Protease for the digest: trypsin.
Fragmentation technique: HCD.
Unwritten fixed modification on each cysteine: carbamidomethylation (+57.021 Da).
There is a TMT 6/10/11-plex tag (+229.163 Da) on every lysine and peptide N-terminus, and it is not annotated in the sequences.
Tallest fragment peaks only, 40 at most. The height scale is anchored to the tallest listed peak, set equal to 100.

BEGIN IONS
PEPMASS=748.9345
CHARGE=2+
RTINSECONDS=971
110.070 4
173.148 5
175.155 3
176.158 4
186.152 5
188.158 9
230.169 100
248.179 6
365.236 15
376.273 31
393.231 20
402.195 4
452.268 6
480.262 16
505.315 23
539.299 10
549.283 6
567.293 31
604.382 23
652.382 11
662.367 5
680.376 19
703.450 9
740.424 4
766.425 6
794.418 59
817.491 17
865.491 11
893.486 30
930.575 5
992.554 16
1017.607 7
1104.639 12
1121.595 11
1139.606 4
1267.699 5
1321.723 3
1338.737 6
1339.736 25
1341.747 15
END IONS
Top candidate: YSSINVVEK (firm)
Precursor error: -7.2 ppm; Precursor neutral mass: 1495.854 Da
What each peak is:
- tag ion, 230.169
- b5, 794.418
- b3, 567.293
- y1, 376.273
- b6, 893.486
- y2, 505.315
- y3, 604.382
- b1, 393.231
- b4, 680.376
- y5, 817.491
- b7, 992.554
- b2, 480.262
- a1, 365.236
- y8, 1104.639
- a4, 652.382
- b8, 1121.595
- a6, 865.491
- a3, 539.299
- y4, 703.450
- y7, 1017.607
- b3-H2O, 549.283
- a5, 766.425
- a2, 452.268
- y6, 930.575
- b4-H2O, 662.367
- precursor-NH3²⁺, 740.424
- int. SSIN, 402.195